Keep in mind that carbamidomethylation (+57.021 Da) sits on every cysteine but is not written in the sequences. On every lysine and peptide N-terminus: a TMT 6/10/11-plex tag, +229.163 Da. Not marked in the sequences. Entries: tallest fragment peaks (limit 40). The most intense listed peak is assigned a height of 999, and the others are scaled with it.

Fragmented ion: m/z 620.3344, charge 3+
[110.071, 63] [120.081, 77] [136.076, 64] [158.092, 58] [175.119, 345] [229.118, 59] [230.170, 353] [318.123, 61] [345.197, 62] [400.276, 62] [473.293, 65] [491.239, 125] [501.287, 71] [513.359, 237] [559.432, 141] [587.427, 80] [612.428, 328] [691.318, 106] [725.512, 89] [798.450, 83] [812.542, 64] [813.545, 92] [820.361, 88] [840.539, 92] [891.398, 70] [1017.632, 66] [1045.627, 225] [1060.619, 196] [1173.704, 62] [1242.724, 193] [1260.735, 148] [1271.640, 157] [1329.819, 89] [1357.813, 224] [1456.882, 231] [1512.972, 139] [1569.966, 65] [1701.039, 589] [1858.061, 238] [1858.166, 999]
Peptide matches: {"LGLVLDQAEAEGVCR": "99%"}
Calculated mass: 1857.9821 Da | Explained intensity: 32% | Bonds covered: 10 of 14 | Order not fixed by the main ion series: L1-G2, A10-E11, G12-C14
Interpreted peaks: 158.09 is y1-NH3, 175.12 is y1, 230.17 is intact tag, 318.12 is y2-NH3, 400.28 is b2, 491.24 is y4, 513.36 is b3, 612.43 is b4, 691.32 is y6, 725.51 is b5, 812.54 is a6, 820.36 is y7, 840.54 is b6, 891.40 is y8

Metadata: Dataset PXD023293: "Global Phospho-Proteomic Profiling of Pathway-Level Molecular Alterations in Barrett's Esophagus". Source species: Homo sapiens. The sample: material: esophageal biopsy; multiplexed: Barrett's esophagus, paired adjacent normal and non-Barrett's control biopsies. Proteolysis was carried out with trypsin. Instrument used: Q Exactive HF-X. Processing: isotope clusters collapsed and converted to charge 1; other peaks left as measured.